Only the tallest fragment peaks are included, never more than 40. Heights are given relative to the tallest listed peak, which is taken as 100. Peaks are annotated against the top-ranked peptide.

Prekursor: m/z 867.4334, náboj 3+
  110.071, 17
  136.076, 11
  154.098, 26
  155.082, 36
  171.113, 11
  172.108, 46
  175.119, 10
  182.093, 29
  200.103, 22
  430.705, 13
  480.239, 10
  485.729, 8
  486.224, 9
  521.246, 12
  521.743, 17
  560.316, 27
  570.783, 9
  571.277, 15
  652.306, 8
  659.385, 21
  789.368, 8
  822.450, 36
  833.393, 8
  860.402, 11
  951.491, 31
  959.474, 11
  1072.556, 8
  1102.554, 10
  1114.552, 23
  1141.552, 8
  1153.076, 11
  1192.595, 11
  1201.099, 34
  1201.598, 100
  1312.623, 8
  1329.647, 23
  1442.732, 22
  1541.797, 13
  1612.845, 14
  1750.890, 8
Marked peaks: 175.119 = y(1) +R; 560.316 = y(5); 659.385 = y(6) +V; 822.450 = y(7) +Y; 951.491 = y(8) +E; 1114.552 = y(9) +Y; 1201.598 = y(10) +S; 1329.647 = y(11) +Q; 1442.732 = y(12) +L; 1541.797 = y(13) +V; 1612.845 = y(14) +A; 1201.099 = y(22) 2+; 200.103 = b(2) +QA; 1312.623 = y(11)-NH3; 1192.595 = y(22)-NH3 2+; 182.093 = b(2)-H2O; 833.393 = b(9)-H2O; 485.729 = b(10)-H2O 2+; 486.224 = b(10)-NH3 2+; 521.246 = b(11)-H2O 2+; 521.743 = b(11)-NH3 2+; 1141.552 = b(12)-NH3; 570.783 = b(12)-H2O 2+; 571.277 = b(12)-NH3 2+; 172.108 = a(2); 171.113 = int AV; 110.071 = immonium H; 136.076 = immonium Y
Best candidate: QAPTGTGTHHAVLQSYEYVSQGLR 0.99
PTMs: none | Chemical formula: C113H174N34O37 | Calculated monoisotopic mass: 2599.2779 Da | Explained intensity: 79% | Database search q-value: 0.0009 | Precursor neutral mass: 2599.278 Da | Termini: one end was not made by the enzyme

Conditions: Protease used: trypsin. For these spectra the fragmentation method was HCD.